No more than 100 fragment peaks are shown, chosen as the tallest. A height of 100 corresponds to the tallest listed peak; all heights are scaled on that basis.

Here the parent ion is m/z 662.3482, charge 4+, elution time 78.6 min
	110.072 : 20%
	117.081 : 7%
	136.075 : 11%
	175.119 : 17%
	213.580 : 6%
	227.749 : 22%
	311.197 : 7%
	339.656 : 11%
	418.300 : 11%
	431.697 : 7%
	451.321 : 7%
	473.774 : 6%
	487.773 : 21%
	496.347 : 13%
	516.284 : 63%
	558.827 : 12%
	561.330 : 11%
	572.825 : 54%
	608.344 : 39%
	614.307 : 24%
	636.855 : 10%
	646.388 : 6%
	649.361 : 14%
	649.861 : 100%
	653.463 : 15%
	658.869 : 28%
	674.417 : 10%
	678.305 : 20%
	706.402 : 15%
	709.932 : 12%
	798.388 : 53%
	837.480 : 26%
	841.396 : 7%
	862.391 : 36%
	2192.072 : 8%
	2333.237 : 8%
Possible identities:
  (tmtpro)-QGAIYHGLATLLNQPSPM(ox)MQR - 50%
  (tmtpro)-QGAIYHGLATLLNQPSPMM(ox)QR - 50%
The doubt is over which residue is modified.
Source protein: Afadin (AFDN, P55196)
Location: 1092-1112
Taxon: Homo sapiens
Labelled peaks (first sequence): 110.072 = imm H, 136.075 = imm Y, 175.119 = y1, 339.656 = y5²⁺, 431.697 = y7²⁺, 487.773 = b6²⁺, 516.284 = b7²⁺, 561.330 = b3, 572.825 = b8²⁺, 608.344 = b9²⁺, 614.307 = y5-CH4SO, 649.861 = b10-H2O²⁺, 658.869 = b10²⁺, 674.417 = b4, 678.305 = y5, 706.402 = b11-H2O²⁺, 798.388 = y7-CH4SO, 837.480 = b5, 862.391 = y7

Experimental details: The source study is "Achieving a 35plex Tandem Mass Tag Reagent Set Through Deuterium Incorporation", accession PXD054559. The material is from Homo sapiens. The sample: material: cells. The protease here was trypsin. Fragmentation by HCD.